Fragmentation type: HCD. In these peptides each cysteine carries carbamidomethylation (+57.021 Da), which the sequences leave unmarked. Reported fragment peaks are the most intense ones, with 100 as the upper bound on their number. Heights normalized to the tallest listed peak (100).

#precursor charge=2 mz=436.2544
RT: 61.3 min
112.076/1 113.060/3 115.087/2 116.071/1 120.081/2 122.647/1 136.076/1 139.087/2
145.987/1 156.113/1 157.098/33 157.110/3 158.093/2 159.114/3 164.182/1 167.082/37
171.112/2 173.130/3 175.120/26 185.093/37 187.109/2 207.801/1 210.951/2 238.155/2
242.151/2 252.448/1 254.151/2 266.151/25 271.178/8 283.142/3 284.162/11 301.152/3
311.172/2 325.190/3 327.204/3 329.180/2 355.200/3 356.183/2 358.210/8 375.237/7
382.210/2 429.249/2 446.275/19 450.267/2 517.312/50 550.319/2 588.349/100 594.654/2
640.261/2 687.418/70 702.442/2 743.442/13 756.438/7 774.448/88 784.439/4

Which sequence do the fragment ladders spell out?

With m/z 436.2544 and charge 2+, the precursor has a neutral mass of 870.494 Da.

y series, reading in from the C-terminus, initial value water plus a proton (19.018):
y1 175.120: +156.102 = R
y3 375.237: +200.117 = tentatively L/I + S, or T + V, order unknown
y4 446.275: +71.038 = A
y5 517.312: +71.037 = A
y6 588.349: +71.037 = A
y7 687.418: +99.069 = V
y8 774.448: +87.030 = S
Difference between MH+ and the last y ion: 97.05 = P

From a start of one proton (1.007), the b ions read from the N-terminal end:
b2 185.093: +184.086 = tentatively P + S, order unknown
b3 284.162: +99.069 = V
b4 355.200: +71.038 = A

Combined: PSVAAA<gap 200.117>R. These steps give only the mass of each gap.

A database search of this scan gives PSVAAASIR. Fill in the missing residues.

200.117: SI, 200.116 by calculation
Whole peptide: calculated 870.492 Da, measured 870.494.

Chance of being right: 99%
Fragment matches:
m/z 588.349: y6
m/z 774.448: y8
m/z 687.418: y7
m/z 517.312: y5
m/z 185.093: b2
m/z 167.082: b2-H2O
m/z 157.098: a2
m/z 175.120: y1
m/z 266.151: b3-H2O
m/z 446.275: y4
m/z 284.162: b3
m/z 358.210: y3-NH3
m/z 271.178: y2-NH3
m/z 756.438: y8-H2O
m/z 375.237: y3
m/z 159.114: internal SV-CO
m/z 355.200: b4
m/z 301.152: internal AAAS
m/z 327.204: a4
m/z 157.110: y1-H2O
m/z 158.093: y1-NH3
m/z 187.109: internal SV
m/z 429.249: y4-NH3
m/z 242.151: internal VAA
m/z 171.112: internal VA